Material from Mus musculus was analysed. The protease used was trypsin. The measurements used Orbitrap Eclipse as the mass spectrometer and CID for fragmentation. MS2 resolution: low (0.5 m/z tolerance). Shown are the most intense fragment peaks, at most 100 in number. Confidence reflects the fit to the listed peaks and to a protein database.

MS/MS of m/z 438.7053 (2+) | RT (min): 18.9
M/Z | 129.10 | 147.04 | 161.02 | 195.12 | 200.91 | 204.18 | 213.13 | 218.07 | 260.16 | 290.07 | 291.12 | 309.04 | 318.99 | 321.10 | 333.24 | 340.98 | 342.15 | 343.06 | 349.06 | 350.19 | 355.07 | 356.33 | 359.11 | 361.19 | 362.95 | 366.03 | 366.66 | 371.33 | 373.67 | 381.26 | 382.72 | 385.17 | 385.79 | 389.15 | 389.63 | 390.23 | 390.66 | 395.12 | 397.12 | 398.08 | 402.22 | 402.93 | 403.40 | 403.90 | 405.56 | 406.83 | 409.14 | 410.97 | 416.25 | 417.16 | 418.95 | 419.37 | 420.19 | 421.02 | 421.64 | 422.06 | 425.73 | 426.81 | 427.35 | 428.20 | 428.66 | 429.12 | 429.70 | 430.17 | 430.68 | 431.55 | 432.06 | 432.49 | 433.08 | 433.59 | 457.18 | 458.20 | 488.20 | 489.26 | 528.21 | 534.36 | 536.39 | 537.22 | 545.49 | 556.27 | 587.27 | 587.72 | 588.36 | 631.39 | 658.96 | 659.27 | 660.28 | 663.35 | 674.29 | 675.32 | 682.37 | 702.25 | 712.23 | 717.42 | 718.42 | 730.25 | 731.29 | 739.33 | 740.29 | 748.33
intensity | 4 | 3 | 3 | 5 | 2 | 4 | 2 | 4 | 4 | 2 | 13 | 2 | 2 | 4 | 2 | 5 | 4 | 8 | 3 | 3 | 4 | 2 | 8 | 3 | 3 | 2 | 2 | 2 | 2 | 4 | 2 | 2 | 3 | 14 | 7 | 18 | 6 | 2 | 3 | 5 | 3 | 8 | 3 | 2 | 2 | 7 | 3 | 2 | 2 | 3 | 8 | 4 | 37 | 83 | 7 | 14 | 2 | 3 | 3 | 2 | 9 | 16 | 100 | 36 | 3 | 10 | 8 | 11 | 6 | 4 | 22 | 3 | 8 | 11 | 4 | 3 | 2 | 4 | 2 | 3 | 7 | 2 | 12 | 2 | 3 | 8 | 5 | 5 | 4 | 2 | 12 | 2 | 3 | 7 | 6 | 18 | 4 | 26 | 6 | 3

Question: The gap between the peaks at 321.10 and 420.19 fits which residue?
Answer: With a residue mass of 99.07, valine (V) matches the gap of 99.09.

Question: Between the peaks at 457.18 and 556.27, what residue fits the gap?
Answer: Subtraction gives 99.09, which matches the residue mass of valine (V) (99.07).

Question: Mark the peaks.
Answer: y1-H2O (129.10), y1 (147.04), b2 (195.12), y2 (218.07), y3 (321.10), y4 (420.19), precursor-H2O++ (429.70), b4 (457.18), b4 iso1 (458.20), b5 (556.27), b6 (659.27), b6 iso1 (660.28), y6 (682.37), b7-H2O (712.23), b7 (730.25), b7 iso1 (731.29), y7 (739.33), y7 iso1 (740.29)

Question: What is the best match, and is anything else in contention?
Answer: HGFDVCAK
Confidence in the match: 0.99
Alternative assignments: nothing close

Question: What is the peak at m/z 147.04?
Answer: The m/z 147.04 peak is y1, meaning the last residue (K), charge 1+.

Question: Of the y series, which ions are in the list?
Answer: y1, y2, y3, y4, y6 and y7.

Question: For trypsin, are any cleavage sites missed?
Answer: There are none.

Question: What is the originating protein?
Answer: Solute carrier family 12 member 5 (Slc12a5, Q91V14), residues 320 to 327.